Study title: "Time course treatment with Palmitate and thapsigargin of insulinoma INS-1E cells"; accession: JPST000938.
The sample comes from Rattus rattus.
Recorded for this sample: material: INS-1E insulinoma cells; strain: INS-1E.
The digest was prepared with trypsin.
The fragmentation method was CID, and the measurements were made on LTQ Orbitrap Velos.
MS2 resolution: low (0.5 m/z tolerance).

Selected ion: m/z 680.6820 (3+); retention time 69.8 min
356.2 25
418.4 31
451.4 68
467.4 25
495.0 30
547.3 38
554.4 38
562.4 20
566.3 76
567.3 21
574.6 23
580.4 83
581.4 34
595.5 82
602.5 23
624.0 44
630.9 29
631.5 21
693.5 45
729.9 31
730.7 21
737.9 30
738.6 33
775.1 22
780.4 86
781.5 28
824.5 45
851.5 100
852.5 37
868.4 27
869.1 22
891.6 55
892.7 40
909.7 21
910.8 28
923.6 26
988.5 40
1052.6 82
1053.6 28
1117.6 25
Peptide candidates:
1. (+304.21)-IEYNVEHAVDYVER [99%]
Mods: an iTRAQ 8-plex tag on the N-terminus
Matched intensity: 54%
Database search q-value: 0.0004
Source protein: Syntaxin-1A (Stx1a, P32851)
Position in protein: 233-246
Neutral mass: 2039.024 Da
Order not shown by the fragments: Y3-N4, V9-D10, Y11-V12, E13-R14
Peak labels: b1 at 418.4, y8++ at 495.0, b2 at 547.3, y4 at 566.3, y4 iso1 at 567.3, b7++ at 595.5, b8++ at 630.9, b10++ at 737.9, y6 at 780.4, y6 iso1 at 781.5, b4 at 824.5, y7 at 851.5, y7 iso1 at 852.5, b12++ at 869.1, b5 at 923.6, y8 at 988.5, b6 at 1052.6, b6 iso1 at 1053.6, y9 at 1117.6